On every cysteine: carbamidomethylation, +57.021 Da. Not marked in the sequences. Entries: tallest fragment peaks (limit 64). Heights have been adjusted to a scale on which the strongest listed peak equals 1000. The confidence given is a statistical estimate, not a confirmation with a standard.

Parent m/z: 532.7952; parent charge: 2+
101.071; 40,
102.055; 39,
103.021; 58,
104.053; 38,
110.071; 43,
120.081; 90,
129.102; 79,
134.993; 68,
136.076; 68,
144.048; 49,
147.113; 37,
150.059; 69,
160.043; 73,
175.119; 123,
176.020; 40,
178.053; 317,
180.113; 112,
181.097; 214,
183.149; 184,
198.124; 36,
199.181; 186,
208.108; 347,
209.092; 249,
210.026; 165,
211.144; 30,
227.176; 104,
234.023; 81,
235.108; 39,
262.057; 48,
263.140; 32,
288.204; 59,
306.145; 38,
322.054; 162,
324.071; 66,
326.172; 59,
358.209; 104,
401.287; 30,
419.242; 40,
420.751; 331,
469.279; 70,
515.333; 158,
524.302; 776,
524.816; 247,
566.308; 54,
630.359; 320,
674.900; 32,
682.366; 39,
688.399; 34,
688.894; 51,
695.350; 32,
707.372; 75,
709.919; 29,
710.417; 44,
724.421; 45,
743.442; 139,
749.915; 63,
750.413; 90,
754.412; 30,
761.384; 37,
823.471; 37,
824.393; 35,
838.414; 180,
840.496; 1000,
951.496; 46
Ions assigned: 147.113: y1, 838.414: y7, 951.496: y8, 227.176: b2, 707.372: b6, 129.102: y1-H2O, 199.181: a2, 104.053: imm(M), 120.081: imm(F)
Leading candidate: ILMTTFPNK - 0.75; IIMGLDKM[Oxidation]K - 0.10; something else - 0.15
Different peptides fit this precursor.
Neutral mass: 1063.576 Da

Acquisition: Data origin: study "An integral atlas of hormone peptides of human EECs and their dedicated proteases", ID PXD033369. Derived from Homo sapiens. Sample details: genotype: wild type. Proteolysis was carried out with trypsin. What were the spectra measured on? Orbitrap Exploris 480.